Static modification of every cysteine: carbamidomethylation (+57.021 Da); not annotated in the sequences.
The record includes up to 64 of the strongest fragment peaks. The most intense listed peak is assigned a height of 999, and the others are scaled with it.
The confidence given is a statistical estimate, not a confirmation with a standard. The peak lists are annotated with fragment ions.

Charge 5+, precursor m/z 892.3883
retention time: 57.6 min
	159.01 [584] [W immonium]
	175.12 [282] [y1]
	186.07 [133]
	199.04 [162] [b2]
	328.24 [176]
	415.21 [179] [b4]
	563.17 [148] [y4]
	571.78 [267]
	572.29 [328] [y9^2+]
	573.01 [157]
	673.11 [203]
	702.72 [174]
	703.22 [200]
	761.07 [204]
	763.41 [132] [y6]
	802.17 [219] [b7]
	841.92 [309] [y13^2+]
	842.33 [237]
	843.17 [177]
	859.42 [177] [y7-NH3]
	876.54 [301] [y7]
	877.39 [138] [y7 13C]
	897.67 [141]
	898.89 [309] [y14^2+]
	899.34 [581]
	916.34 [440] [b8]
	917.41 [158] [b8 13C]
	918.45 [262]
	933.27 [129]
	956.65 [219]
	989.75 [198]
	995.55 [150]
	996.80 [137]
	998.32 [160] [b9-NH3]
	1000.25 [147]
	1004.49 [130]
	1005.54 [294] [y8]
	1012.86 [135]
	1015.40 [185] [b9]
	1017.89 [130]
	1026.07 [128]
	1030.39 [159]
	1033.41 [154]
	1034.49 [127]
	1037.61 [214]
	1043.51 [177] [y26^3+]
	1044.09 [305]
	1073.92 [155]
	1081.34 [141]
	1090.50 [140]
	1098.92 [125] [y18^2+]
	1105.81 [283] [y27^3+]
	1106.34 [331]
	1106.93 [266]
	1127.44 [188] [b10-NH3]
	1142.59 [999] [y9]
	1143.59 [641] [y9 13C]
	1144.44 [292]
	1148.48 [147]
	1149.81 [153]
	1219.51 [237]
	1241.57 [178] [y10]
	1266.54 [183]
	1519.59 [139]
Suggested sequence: TPESEEENVEWETNRDDSDNGDINYDYVHELSLEMKR [0.98]
Modifications: none | Error: -2.2 ppm | Explained intensity: 48% | Backbone bonds with an ion: 17 of 36 | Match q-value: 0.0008 | From protein: Zinc finger CCCH domain-containing protein 13 (ZC3H13, Q5T200) | Species: Homo sapiens | Observed mass: 4456.905 Da | Order taken from the database: T1-P2, E3-S4, E12-D19, N20-I23, Y25-Y27, S32-L33, E34-K36

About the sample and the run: Sample species: Homo sapiens. Digestion enzyme: trypsin. Instrument: Orbitrap Fusion Lumos; fragmentation: HCD. Fragment m/z values are accurate only to about 0.5.